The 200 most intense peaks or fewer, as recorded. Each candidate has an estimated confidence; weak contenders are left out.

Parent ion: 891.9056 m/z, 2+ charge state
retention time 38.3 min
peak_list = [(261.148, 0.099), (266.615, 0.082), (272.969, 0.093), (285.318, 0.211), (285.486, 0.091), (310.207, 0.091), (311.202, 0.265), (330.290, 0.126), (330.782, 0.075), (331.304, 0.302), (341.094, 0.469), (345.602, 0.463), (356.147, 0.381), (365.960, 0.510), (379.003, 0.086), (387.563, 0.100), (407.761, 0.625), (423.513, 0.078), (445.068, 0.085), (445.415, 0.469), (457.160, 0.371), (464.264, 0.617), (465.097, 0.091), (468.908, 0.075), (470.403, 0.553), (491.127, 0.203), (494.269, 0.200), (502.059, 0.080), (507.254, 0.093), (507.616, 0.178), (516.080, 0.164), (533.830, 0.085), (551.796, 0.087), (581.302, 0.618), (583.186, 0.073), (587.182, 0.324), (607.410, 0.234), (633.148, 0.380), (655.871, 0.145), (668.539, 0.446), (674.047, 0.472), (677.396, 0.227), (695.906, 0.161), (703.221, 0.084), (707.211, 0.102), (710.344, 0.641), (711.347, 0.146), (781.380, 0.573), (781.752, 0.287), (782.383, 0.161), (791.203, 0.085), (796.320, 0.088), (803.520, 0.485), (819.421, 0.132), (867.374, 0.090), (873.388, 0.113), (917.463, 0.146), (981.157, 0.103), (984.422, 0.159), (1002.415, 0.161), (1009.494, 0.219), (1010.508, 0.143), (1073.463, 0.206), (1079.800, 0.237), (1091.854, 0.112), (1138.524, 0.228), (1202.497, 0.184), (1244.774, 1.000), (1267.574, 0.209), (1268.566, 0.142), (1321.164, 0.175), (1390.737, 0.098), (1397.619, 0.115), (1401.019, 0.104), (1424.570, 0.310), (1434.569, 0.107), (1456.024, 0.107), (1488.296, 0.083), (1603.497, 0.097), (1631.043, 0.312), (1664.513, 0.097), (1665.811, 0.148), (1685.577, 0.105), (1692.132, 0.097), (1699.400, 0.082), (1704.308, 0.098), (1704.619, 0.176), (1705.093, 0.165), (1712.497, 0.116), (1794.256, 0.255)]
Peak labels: 494.269 [y(4)], 581.302 [y(5)], 710.344 [y(6)], 711.347 [y(6) 13C], 781.380 [y(7)], 782.383 [y(7) 13C], 1002.415 [b(9)], 1009.494 [y(9)], 1073.463 [b(10)], 1138.524 [y(10)], 1202.497 [b(11)], 1267.574 [y(11)]
Candidates, best first:
* VDATQ(deam)EQ(deam)DLAESYGVR - 0.85
* another sequence or form - 0.15
Molecular formula: C74H115N19O32 | Theoretical neutral mass: 1781.7956 Da | Error: +0.6 ppm | Bonds covered: 7 of 15 | Protein match: Protein disulfide-isomerase (PDI, Q9GPH2) | Taxon: Bombyx mori | Neutral mass: 1781.797 Da | Order taken from the database: V1-Q5, D8-L9, Y13-R16

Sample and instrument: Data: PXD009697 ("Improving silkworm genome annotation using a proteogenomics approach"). Biological source: Bombyx mori. Proteolysis: trypsin. Instrument used: LTQ Orbitrap.